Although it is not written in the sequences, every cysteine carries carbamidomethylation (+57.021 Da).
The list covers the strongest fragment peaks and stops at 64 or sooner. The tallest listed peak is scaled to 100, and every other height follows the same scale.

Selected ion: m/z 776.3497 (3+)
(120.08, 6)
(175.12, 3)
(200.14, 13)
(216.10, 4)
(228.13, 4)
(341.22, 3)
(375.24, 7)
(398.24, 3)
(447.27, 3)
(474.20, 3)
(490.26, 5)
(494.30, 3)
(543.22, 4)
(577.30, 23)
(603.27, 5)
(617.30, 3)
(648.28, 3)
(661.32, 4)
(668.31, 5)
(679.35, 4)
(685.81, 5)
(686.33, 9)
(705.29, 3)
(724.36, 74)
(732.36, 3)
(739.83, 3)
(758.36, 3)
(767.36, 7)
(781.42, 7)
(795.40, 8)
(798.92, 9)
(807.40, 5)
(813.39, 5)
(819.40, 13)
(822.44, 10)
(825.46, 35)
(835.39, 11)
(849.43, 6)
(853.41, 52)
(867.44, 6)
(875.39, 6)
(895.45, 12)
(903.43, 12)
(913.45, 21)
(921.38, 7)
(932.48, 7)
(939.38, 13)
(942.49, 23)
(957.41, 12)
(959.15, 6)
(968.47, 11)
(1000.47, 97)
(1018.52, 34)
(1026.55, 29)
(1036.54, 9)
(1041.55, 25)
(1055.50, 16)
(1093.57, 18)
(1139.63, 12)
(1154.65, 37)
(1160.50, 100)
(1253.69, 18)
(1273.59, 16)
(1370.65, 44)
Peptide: DAGTFSGSFSPLCFEFSDSLR
Confidence: firm, 99%
Error: +2.6 ppm | Matched intensity: 48% | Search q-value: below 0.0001 | Protein: Pyrophosphate--fructose 6-phosphate 1-phosphotransferase (BN1205_067980, B9Q857) | Precursor neutral mass: 2326.027 Da | Stretches of unproven order: D1-S10, S19-L20
Ion assignments: 120.08: immonium F | 175.12: y1 | 216.10: a3 | 375.24: y3 | 474.20: b5-H2O | 490.26: y4 | 577.30: y5 | 705.29: b8-H2O | 724.36: y6 | 835.39: y7-H2O | 853.41: y7 | 939.38: b10-H2O | 1000.47: y8 | 1160.50: y9 | 1273.59: y10 | 1370.65: y11

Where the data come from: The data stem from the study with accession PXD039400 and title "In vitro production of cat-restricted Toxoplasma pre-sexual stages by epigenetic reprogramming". Species listed for the study: Homo sapiens and Toxoplasma gondii RH. Sample details: strain: RH AP2XII-1 mAID / AP2XI-2 mAID; material: infected human foreskin fibroblast cells; genotype: AP2XII-1 and AP2XI-2 conditional double knockdown (auxin-inducible degron); treatment: indole-3-acetic acid (AP2 depletion); time: 48 h; medium: DMEM with 10% fetal bovine serum. The protease used was trypsin. Recorded on Q Exactive HF.